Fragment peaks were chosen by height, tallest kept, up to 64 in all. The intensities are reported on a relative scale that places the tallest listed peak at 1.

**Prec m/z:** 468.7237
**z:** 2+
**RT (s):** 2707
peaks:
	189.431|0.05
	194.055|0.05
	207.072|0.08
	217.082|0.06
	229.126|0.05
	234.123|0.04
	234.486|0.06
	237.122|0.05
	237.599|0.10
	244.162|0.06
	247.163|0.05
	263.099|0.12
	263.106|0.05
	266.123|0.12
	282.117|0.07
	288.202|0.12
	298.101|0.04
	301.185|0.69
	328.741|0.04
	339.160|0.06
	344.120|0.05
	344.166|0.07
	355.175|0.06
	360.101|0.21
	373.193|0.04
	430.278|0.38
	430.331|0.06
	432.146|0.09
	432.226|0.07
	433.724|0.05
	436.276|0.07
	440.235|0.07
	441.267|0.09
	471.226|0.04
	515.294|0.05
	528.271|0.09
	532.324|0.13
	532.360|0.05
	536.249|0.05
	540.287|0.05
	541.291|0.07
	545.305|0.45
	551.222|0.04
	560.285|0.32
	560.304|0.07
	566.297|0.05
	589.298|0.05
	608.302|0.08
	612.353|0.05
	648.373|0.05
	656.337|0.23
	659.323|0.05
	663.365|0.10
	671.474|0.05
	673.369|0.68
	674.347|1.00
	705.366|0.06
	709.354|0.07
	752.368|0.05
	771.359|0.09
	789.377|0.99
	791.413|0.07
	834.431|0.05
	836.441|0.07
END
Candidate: FDEDAIAR
Estimated probability: 99%
Modified residues: none; Chemical formula: C40H61N11O15; Theoretical neutral mass: 935.4349 Da; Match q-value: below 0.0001; Protein: Eukaryotic translation initiation factor 3 subunit M (eif3m, Q09722)
Fragment ions:
| m/z | ion |
|---|---|
| 229.13 | y2-NH3 |
| 263.11 | b2 |
| 430.28 | y4 |
| 545.31 | y5 |
| 656.34 | y6-H2O |
| 674.35 | y6 |
| 771.36 | y7-H2O |
| 789.38 | y7 |

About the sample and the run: The sample was prepared from Schizosaccharomyces pombe 927. Digestion protease: trypsin. Data acquired on timsTOF Pro.